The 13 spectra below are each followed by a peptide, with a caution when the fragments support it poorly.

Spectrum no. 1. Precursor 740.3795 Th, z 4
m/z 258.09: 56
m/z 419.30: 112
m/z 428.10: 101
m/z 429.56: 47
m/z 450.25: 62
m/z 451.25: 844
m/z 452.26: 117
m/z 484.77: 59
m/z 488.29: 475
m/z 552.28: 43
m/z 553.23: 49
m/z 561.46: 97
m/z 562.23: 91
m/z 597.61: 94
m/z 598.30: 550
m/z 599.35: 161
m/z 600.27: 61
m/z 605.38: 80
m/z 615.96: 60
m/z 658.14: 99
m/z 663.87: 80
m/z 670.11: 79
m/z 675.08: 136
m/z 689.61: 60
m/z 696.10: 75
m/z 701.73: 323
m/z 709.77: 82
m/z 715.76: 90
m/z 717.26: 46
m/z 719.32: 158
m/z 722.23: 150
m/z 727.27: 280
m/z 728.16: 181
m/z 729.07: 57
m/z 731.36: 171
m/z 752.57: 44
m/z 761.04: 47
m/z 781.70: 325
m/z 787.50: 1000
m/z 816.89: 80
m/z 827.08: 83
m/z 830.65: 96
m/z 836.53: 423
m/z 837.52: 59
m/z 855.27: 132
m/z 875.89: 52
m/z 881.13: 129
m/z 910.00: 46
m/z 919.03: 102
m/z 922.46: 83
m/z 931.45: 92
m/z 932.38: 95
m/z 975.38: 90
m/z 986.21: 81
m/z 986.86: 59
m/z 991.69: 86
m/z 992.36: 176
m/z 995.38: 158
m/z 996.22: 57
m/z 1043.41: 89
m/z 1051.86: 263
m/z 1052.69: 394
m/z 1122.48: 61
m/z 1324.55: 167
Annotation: 451.25 [y1], 598.30 [y2], 727.27 [y3], 855.27 [y4], 428.10 [y4 2+], 484.77 [y5 2+], 992.36 [y13 2+], 675.08 [b5], 975.38 [b8], 488.29 [b8 2+], 1122.48 [b9], 605.38 [b10 2+], 752.57 [b12 2+], 816.89 [b13 2+], 881.13 [b14 2+], 931.45 [b15 2+], 995.38 [b16 2+], 1051.86 [b17 2+], 658.14 [b5-NH3], 922.46 [b15-H2O 2+], 452.26 [y1 13C], 599.35 [y2 13C]
First choice: [TMTpro]-AGGANSNVFSM[Oxidation]FEQTQIQEFK[TMTpro] with an M+1 precursor (very high)
Measured neutral mass: 2957.489 Da (M+1 peak)

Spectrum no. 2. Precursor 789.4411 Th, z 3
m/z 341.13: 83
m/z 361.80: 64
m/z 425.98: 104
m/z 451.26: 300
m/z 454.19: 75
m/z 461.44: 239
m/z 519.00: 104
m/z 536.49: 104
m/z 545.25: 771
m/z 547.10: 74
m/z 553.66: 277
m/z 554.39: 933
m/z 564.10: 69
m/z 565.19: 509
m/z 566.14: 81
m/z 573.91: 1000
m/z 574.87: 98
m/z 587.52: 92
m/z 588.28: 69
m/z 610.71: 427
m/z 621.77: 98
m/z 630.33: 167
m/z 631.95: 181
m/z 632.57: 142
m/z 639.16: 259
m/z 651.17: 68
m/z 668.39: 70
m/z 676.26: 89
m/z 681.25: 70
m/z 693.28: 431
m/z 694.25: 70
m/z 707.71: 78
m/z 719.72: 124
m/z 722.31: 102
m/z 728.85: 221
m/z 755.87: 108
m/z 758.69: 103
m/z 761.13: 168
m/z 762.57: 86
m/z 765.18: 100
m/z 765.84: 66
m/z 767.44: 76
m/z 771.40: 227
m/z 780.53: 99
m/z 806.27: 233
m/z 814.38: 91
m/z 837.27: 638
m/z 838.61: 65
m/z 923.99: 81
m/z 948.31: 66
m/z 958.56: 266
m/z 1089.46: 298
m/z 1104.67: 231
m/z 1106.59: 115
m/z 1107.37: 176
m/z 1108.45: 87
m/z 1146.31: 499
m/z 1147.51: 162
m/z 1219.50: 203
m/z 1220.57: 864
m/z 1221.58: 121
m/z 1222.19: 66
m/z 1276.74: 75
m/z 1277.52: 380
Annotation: 451.26 [y1], 565.19 [y2], 693.28 [y3], 806.27 [y4], 1089.46 [y6], 1146.31 [y7], 573.91 [y7 2+], 758.69 [y11 2+], 651.17 [b3], 722.31 [b4], 1107.37 [b8], 554.39 [b8 2+], 1220.57 [b9], 610.71 [b9 2+], 1277.52 [b10], 639.16 [b10 2+], 837.27 [b13 2+], 958.56 [b15 2+], 676.26 [y3-NH3], 545.25 [b8-H2O 2+ or y6 2+], 630.33 [y8 2+ or b10-H2O 2+], 566.14 [y2 13C], 1108.45 [b8 13C], 1147.51 [y7 13C], 1221.58 [b9 13C]
First choice: [TMTpro]-QFAAQAN[Deamidated]AIGPWIQNK[TMTpro] (high); alternatively [TMTpro]-QFAAQ[Deamidated]ANAIGPWIQNK[TMTpro] (very low)
The doubt is over which residue is modified.
Measured neutral mass: 2365.301 Da

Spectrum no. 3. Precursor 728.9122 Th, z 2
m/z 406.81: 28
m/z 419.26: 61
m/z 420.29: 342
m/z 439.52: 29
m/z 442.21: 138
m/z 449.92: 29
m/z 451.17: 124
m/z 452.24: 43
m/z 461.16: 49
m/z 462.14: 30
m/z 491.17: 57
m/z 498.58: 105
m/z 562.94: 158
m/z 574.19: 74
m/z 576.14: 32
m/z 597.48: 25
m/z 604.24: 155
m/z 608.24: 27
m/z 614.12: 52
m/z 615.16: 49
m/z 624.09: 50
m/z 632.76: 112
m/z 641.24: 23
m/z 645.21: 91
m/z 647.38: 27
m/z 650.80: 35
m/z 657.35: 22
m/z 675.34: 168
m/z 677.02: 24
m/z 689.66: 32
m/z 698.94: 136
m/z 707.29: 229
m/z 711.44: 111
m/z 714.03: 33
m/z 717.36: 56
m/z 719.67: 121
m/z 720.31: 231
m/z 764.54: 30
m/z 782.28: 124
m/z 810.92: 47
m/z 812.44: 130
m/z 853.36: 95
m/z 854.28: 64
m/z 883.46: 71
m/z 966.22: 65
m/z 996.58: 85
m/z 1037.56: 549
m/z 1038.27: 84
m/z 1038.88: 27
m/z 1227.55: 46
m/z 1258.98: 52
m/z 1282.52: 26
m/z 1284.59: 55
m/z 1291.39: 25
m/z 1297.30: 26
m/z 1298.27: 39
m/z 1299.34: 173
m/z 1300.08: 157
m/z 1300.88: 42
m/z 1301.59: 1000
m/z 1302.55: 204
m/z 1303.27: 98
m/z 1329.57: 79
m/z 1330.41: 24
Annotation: 461.16 [y4], 574.19 [y5], 645.21 [y6], 782.28 [y7], 853.36 [y8], 1037.56 [y10], 420.29 [b1], 491.17 [b2], 604.24 [b3], 675.34 [b4], 812.44 [b5], 883.46 [b6], 442.21 [b6 2+], 996.58 [b7], 562.94 [b8 2+], 1282.52 [b10], 657.35 [b4-H2O], 647.38 [a4], 719.67 [p-H2O 2+], 854.28 [y8 13C]
First choice: [TMTpro]-N[Deamidated]ALAHALQSAR (very high)
Measured neutral mass: 1455.810 Da

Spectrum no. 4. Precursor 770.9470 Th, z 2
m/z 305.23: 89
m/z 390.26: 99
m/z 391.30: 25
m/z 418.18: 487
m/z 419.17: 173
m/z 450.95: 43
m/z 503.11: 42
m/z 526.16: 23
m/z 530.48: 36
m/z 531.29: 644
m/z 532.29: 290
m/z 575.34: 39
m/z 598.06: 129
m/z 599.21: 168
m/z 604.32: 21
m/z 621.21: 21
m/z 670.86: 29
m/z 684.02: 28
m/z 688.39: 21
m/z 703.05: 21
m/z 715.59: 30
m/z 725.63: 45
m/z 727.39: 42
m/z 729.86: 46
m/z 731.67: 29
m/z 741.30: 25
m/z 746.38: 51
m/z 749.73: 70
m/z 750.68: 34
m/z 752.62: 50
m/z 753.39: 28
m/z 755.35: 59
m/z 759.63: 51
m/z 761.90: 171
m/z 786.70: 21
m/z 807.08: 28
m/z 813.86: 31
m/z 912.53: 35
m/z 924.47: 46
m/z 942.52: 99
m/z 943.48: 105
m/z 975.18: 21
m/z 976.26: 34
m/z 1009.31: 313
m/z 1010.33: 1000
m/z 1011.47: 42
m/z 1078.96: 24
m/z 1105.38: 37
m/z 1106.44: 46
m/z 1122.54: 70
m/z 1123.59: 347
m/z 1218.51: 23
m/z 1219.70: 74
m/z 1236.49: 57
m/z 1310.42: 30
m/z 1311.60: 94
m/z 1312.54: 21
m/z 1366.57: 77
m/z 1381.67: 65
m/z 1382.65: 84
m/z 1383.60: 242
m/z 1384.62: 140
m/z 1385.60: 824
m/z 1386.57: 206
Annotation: 598.06 [y4], 727.39 [y5], 1009.31 [y8], 1122.54 [y9], 418.18 [b1], 531.29 [b2], 942.52 [b6], 1218.51 [b8], 924.47 [b6-H2O], 390.26 [a1], 419.17 [b1 13C], 532.29 [b2 13C]
First choice: [TMTpro]-LIPGQEYIFR with an M+1 precursor (very high)
Measured neutral mass: 1539.879 Da (M+1 peak)

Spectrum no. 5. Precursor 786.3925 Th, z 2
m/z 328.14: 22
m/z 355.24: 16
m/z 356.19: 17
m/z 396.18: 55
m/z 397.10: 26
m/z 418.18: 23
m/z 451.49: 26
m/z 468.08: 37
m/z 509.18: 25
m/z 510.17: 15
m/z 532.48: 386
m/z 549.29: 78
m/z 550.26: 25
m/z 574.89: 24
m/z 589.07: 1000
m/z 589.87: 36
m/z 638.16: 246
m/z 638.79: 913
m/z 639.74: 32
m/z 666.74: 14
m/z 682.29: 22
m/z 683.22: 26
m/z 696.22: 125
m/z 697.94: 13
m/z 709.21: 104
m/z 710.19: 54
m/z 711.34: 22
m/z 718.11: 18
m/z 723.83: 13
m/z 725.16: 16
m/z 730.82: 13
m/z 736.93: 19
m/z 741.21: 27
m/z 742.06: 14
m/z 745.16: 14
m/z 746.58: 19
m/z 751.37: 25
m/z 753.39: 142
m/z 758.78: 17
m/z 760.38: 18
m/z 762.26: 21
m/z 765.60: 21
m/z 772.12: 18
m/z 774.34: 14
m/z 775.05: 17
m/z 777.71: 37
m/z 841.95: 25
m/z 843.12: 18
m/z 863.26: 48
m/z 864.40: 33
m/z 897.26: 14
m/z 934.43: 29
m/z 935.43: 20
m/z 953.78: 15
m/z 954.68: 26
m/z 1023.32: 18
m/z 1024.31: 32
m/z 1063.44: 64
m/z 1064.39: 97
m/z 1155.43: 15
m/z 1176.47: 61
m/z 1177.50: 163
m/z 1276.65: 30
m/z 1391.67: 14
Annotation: 396.18 [y3], 509.18 [y4], 638.16 [y5], 863.26 [y7], 418.18 [b1], 549.29 [b2], 709.21 [b3], 934.43 [b5], 1063.44 [b6], 1176.47 [b7], 550.26 [b2 13C], 710.19 [b3 13C], 864.40 [y7 13C], 935.43 [b5 13C]
First choice: [TMTpro]-LMC[Carbamidomethyl]PQEIVDY (moderate)
Measured neutral mass: 1570.770 Da

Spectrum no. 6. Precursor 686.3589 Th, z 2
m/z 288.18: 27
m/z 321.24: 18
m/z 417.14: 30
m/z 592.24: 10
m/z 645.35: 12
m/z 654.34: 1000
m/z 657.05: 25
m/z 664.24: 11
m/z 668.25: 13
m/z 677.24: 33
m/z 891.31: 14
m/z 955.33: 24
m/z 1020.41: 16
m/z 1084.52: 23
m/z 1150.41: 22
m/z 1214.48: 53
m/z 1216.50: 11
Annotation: 288.18 [y2], 417.14 [y3], 592.24 [b3], 955.33 [b6], 1084.52 [b7], 677.24 [p-H2O 2+]
First choice: [TMTpro]-STVTM[Oxidation]DELR (moderate)
Measured neutral mass: 1370.703 Da

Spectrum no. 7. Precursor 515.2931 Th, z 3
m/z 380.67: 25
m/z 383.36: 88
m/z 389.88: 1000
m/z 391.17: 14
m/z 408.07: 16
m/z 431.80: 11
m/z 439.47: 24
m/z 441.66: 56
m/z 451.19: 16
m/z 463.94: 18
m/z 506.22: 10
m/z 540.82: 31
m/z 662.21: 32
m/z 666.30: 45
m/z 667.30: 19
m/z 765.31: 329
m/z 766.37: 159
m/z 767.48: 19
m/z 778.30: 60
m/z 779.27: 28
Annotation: 778.30 [y4], 389.88 [y4 2+], 439.47 [y5 2+], 666.30 [b3], 765.31 [b4], 383.36 [b4 2+], 380.67 [y4-H2O 2+], 667.30 [b3 13C], 766.37 [b4 13C], 779.27 [y4 13C]
First choice: [TMTpro]-DVFVPDDK[TMTpro] with an M+1 precursor (moderate)
Measured neutral mass: 1542.857 Da (M+1 peak)

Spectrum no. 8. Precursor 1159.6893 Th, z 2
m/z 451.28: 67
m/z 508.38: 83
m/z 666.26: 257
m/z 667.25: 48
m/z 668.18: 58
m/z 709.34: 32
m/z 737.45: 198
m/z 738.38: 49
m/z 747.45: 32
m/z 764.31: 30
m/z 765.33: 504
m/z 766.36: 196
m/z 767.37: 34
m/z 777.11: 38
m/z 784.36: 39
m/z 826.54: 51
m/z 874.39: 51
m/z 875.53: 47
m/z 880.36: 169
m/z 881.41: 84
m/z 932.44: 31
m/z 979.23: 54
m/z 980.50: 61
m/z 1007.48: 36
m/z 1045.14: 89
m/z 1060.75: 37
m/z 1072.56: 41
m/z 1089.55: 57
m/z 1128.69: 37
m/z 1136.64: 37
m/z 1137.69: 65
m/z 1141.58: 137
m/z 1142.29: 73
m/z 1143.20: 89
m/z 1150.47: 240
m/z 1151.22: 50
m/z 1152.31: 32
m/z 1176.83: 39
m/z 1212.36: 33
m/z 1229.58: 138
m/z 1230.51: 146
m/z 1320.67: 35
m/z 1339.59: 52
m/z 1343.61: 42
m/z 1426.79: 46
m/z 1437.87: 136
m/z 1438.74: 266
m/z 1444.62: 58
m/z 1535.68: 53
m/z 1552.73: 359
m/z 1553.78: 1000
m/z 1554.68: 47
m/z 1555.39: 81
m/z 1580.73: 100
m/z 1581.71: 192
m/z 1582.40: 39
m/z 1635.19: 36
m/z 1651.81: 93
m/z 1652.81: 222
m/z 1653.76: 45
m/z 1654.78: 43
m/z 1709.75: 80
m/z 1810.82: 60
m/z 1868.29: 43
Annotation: 451.28 [y1], 508.38 [y2], 666.26 [y4], 765.33 [y5], 880.36 [y6], 1229.58 [y9], 1580.73 [y12], 737.45 [b1], 874.39 [b2], 1437.87 [b7], 1552.73 [b8], 1651.81 [b9], 747.45 [y5-H2O], 1320.67 [b6-H2O], 1535.68 [b8-NH3], 709.34 [a1], 667.25 [y4 13C], 738.38 [b1 13C], 766.36 [y5 13C], 881.41 [y6 13C]
First choice: [TMTpro]-K[TMTpro]HTLSYVDVGTGK[TMTpro] with an M+1 precursor (very high)
Measured neutral mass: 2317.364 Da (M+1 peak)

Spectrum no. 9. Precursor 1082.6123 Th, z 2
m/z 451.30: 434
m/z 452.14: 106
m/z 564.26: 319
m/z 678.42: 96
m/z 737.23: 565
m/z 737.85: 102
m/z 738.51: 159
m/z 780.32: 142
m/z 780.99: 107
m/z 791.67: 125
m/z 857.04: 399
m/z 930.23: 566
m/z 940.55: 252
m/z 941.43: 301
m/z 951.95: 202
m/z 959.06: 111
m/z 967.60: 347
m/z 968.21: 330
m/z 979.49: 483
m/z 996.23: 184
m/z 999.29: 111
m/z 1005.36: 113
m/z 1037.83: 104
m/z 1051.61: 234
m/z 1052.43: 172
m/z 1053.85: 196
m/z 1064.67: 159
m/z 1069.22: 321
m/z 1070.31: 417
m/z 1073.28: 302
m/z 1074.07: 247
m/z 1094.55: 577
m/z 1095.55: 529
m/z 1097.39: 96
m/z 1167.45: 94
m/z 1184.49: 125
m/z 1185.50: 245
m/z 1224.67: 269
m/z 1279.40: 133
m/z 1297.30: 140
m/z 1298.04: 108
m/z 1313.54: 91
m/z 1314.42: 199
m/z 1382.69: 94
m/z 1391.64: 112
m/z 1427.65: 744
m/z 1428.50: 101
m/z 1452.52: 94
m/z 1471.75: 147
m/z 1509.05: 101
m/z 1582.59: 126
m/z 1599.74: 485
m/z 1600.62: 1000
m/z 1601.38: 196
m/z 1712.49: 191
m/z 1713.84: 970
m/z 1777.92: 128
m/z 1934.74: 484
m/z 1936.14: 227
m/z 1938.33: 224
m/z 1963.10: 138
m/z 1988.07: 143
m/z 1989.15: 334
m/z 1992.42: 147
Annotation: 451.30 [y1], 564.26 [y2], 780.32 [y4], 940.55 [y5], 1069.22 [y6], 1184.49 [y7], 1313.54 [y8], 737.23 [b1], 979.49 [b3], 1094.55 [b4], 1599.74 [b8], 857.04 [b9 2+], 1167.45 [y7-NH3], 1452.52 [b7-H2O], 1582.59 [b8-NH3], 1073.28 [p-H2O 2+], 452.14 [y1 13C]
First choice: [TMTpro]-K[TMTpro]LEDEC[Carbamidomethyl]SELK[TMTpro] with an M+1 precursor (very high)
Measured neutral mass: 2163.210 Da (M+1 peak)

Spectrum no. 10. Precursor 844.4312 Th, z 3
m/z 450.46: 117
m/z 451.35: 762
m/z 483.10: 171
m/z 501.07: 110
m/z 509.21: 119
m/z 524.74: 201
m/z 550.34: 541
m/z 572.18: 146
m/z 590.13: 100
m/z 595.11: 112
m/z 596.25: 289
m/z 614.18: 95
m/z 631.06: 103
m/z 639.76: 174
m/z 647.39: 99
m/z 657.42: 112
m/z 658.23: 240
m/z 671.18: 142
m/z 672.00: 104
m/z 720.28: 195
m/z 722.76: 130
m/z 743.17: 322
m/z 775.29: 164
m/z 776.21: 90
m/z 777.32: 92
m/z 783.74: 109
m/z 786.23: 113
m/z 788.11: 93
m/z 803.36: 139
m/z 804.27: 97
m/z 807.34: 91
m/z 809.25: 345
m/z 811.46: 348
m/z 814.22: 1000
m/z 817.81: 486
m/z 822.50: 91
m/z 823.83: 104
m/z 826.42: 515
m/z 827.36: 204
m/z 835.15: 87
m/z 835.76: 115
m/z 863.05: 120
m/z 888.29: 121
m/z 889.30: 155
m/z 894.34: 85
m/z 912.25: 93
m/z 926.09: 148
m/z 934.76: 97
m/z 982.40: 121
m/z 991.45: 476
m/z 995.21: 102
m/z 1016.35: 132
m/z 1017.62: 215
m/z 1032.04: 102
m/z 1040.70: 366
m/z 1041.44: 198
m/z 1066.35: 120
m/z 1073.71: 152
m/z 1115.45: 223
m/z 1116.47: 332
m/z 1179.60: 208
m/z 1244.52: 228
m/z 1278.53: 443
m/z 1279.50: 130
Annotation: 451.35 [y1], 550.34 [y2], 807.34 [y5], 894.34 [b5], 995.21 [b6], 1066.35 [b7], 1179.60 [b8], 1278.53 [b9], 639.76 [b9 2+], 777.32 [b11 2+], 863.05 [b13 2+], 991.45 [b16 2+], 1040.70 [b17 2+], 775.29 [b4-H2O], 720.28 [y4 or b10 2+], 934.76 [y15 2+ or b15 2+], 776.21 [b4-H2O 13C], 1279.50 [b9 13C]
First choice: [TMTpro]-DEDETTALVC[Carbamidomethyl]DNGSGLVK[TMTpro] (very high)
Measured neutral mass: 2530.272 Da

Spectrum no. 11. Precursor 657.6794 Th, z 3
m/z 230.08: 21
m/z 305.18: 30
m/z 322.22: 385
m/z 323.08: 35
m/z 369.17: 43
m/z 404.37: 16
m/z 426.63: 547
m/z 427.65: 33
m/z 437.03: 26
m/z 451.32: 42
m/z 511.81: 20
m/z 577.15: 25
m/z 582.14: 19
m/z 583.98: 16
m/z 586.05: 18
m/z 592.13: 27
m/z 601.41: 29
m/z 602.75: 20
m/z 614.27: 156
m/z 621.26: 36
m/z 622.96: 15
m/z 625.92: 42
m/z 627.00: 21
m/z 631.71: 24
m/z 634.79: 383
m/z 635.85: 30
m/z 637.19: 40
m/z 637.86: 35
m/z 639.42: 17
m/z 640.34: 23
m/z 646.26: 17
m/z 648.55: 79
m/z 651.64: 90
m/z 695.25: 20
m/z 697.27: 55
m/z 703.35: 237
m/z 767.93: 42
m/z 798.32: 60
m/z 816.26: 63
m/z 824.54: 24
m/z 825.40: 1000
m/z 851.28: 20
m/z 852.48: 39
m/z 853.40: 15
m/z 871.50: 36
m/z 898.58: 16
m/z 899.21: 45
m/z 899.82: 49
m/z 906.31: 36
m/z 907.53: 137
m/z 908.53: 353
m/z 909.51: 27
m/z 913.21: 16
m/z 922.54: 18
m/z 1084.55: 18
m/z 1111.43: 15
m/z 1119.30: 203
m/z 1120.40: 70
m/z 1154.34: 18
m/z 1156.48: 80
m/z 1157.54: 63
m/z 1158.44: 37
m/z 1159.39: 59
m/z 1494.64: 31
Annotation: 322.22 [y2], 703.35 [y5], 1119.30 [y9], 852.48 [b2], 426.63 [b2 2+], 634.79 [b6 2+], 767.93 [b8 2+], 825.40 [b9 2+], 899.21 [b10 2+], 305.18 [y2-NH3], 625.92 [b6-H2O 2+], 824.54 [a2], 651.64 [p-H2O 3+], 853.40 [b2 13C], 1120.40 [y9 13C]
First choice: [TMTpro]-K[TMTpro]N[Deamidated]GLMDHEDFR (very high)
Measured neutral mass: 1970.016 Da

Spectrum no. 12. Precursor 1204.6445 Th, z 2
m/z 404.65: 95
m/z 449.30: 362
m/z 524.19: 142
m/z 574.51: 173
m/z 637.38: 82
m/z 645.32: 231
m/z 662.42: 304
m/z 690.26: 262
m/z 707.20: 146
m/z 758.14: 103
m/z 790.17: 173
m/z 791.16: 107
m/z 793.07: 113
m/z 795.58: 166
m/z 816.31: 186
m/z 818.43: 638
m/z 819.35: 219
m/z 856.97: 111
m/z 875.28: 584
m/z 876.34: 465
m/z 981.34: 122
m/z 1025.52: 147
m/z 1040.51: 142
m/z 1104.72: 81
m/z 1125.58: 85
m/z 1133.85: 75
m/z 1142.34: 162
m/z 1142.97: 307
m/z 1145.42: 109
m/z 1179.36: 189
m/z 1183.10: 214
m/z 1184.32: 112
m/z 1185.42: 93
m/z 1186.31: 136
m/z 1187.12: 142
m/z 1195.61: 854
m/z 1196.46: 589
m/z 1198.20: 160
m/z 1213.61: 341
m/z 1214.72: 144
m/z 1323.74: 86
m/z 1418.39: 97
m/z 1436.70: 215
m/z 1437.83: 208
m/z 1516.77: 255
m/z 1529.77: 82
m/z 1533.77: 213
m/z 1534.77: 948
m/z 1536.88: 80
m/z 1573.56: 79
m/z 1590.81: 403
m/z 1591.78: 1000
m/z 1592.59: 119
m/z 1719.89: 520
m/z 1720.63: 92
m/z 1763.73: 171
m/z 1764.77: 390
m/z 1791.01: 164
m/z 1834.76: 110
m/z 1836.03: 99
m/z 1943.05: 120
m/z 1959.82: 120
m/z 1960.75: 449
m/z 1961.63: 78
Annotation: 645.32 [y7], 1025.52 [y11], 1323.74 [y15], 662.42 [y15 2+], 1436.70 [y16], 1533.77 [y17], 1590.81 [y18], 449.30 [b2], 690.26 [b5], 818.43 [b6], 875.28 [b7], 1213.61 [b11], 1763.73 [b17], 1516.77 [y17-NH3], 1943.05 [y22-NH3], 1125.58 [b10-NH3], 819.35 [b6 13C], 1214.72 [b11 13C], 1437.83 [y16 13C]
First choice: [TMTpro]-GSP[Oxidation]GAQGPP[Oxidation]GAP[Oxidation]GPLGIAGITGAR (moderate)
Measured neutral mass: 2407.274 Da

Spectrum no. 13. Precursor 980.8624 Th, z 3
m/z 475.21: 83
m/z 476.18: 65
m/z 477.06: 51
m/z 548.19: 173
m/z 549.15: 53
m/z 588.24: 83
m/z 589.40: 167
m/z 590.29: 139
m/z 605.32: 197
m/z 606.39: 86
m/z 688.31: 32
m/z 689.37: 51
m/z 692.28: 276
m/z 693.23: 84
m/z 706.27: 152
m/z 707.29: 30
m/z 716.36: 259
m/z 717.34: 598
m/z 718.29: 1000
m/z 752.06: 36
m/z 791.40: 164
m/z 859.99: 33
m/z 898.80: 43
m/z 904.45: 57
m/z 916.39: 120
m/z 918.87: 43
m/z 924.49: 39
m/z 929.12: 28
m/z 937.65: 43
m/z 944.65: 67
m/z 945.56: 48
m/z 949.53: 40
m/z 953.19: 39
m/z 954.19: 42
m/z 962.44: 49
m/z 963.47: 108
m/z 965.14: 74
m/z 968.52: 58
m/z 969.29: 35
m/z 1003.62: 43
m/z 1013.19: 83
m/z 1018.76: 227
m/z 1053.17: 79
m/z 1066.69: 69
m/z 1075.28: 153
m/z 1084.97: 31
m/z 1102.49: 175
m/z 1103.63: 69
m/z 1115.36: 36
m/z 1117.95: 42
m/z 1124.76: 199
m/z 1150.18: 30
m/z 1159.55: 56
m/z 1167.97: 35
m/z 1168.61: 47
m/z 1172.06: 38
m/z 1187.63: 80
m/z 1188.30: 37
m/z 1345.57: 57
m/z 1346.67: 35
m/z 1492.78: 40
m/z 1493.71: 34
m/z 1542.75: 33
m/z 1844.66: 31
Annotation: 605.32 [y3], 692.28 [y4], 791.40 [y5], 904.45 [y6], 1117.95 [y18 2+], 706.27 [b5], 916.39 [b7], 1102.49 [b9], 1159.55 [b10], 1345.57 [b11], 1492.78 [b12], 1018.76 [b17 2+], 1075.28 [b18 2+], 1124.76 [b19 2+], 1167.97 [b20 2+], 588.24 [y3-NH3], 688.31 [b5-H2O], 548.19 [b3 or y2], 1187.63 [b21-H2O 2+ or y20-H2O 2+], 606.39 [y3 13C], 693.23 [y4 13C], 707.29 [b5 13C], 1103.63 [b9 13C], 1346.67 [b11 13C], 1493.71 [b12 13C]
First choice: [TMTpro]-VSGSAPISVGWFQDGNEIVSGPK[TMTpro] with an M+1 precursor (high); alternatively [TMTpro]-VSGSAPISVGWFQDGN[Deamidated]EIVSGPK[TMTpro] (very low)
The extra dalton could be deamidation or an isotope peak.
Measured neutral mass: 2939.565 Da (M+1 peak)

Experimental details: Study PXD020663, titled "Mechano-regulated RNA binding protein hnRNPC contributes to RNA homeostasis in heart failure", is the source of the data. Species of origin: Homo sapiens. The peptides come from proteins digested with trypsin. Instrument = Orbitrap Fusion Lumos; fragmentation = CID. Low-resolution MS/MS; allow 0.5 m/z on fragment masses.